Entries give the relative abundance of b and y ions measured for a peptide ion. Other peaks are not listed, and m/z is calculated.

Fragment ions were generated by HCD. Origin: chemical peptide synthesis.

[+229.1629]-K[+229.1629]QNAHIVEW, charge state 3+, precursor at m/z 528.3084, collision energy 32
205.097 | 5 "y1"
334.140 | 1 "y2"
415.268 | 3 "b3^2+"
450.787 | 19 "b4^2+"
519.316 | 100 "b5^2+"
575.858 | 25 "b6^2+"
625.393 | 12 "b7^2+"
689.914 | 7 "b8^2+"
900.567 | 2 "b4"

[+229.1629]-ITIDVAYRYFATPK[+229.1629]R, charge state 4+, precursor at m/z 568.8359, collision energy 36
175.119 | 11 "y1"
315.218 | 3 "y3^2+"
343.254 | 5 "b1"
401.261 | 1 "y5^2+"
444.302 | 5 "b2"
474.795 | 3 "y6^2+"
501.287 | 2 "y10^3+"
534.310 | 100 "y11^3+"
556.327 | 8 "y7^2+"
557.386 | 2 "b3"
572.653 | 1 "y12^3+"
581.345 | 3 "b8^2+"
644.030 | 5 "y14^3+"
662.877 | 2 "b9^2+"
672.413 | 30 "b4"
700.075 | 6 "b14^3+"
736.411 | 2 "b10^2+"
771.481 | 2 "b5"
771.930 | 3 "b11^2+"
800.962 | 1 "y11^2+"
822.453 | 1 "b12^2+"
842.518 | 1 "b6"
965.541 | 2 "y14^2+"

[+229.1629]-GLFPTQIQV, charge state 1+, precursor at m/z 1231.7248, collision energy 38
246.145 | 3 "y2"
287.192 | 43 "b1"
400.276 | 100 "b2"
547.344 | 94 "b3"
644.397 | 5 "b4"
685.388 | 2 "y6"
745.445 | 14 "b5"
873.503 | 25 "b6"
986.587 | 5 "b7"
1114.646 | 2 "b8"

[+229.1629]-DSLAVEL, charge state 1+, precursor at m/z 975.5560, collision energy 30
345.197 | 21 "b1"
432.229 | 23 "b2"
545.313 | 48 "b3"
616.350 | 100 "b4"
715.419 | 83 "b5"
844.461 | 58 "b6"

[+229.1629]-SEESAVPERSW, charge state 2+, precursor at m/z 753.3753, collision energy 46
205.097 | 13 "y1"
292.129 | 11 "y2"
317.202 | 20 "b1"
446.245 | 29 "b2"
448.230 | 17 "y3"
575.287 | 54 "b3"
577.273 | 3 "y4"
662.319 | 100 "b4"
674.326 | 16 "y5"
733.357 | 70 "b5"
773.394 | 3 "y6"
832.425 | 15 "b6"
844.431 | 3 "y7"
931.463 | 6 "y8"
1058.520 | 2 "b8"
1060.506 | 5 "y9"
1189.548 | 1 "y10"

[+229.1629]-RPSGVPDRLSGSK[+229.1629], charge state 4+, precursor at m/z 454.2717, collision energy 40
193.639 | 16 "b1^2+"
242.166 | 6 "b2^2+"
314.192 | 27 "b4^2+"
363.547 | 14 "y8^3+"
363.727 | 34 "b5^2+"
365.547 | 12 "b8^3+"
376.276 | 54 "y1"
386.271 | 15 "b1"
412.253 | 13 "b6^2+"
438.777 | 46 "y6^2+"
463.308 | 23 "y2"
469.766 | 78 "b7^2+"
480.270 | 7 "b12^3+"
496.290 | 15 "y7^2+"
520.329 | 47 "y3"
544.817 | 100 "y8^2+"
594.351 | 10 "y9^2+"
607.361 | 55 "y4"
622.862 | 12 "y10^2+"
627.378 | 7 "b4"
666.378 | 8 "y11^2+"
714.904 | 21 "y12^2+"
720.445 | 22 "y5"
726.446 | 13 "b5"
938.526 | 7 "b7"